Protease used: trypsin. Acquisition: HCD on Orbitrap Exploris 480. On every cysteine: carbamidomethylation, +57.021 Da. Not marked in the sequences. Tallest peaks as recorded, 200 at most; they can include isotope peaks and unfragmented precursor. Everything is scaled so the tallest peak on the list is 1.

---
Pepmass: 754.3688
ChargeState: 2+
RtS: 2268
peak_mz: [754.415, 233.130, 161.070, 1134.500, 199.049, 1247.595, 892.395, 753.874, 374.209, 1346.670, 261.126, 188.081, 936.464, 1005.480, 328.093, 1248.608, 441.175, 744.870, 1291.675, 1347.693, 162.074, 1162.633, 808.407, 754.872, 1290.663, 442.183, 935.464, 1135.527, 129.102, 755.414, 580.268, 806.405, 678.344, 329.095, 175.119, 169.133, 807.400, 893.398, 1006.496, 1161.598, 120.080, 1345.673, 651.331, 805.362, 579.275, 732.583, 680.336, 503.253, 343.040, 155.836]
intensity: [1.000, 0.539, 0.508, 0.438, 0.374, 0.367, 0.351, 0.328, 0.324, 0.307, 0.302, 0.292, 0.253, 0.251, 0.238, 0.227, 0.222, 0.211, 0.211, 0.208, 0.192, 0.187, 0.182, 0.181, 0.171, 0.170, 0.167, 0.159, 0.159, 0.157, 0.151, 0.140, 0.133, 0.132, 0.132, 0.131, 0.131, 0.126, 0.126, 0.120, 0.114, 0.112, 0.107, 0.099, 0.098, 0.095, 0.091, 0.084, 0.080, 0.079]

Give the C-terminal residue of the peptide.
R (arginine).

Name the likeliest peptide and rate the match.
M[Oxidation]ILELSDESAEVR
Match probability: 99%

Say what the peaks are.
mz,ion
233.130,a2+
1247.595,y11+
892.395,y8+
374.209,b3+
261.126,b2+
1005.480,y9+
1248.608,y11+ M+1
175.119,y1+
893.398,y8+ M+1
805.362,y7+
503.253,b4+

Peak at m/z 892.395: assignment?
The m/z 892.395 peak is y8+, meaning the last 8 residues (SDESAEVR), charge 1+.

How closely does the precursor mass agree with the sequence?
A theoretical m/z of 754.3691 puts the error at -0.3 ppm.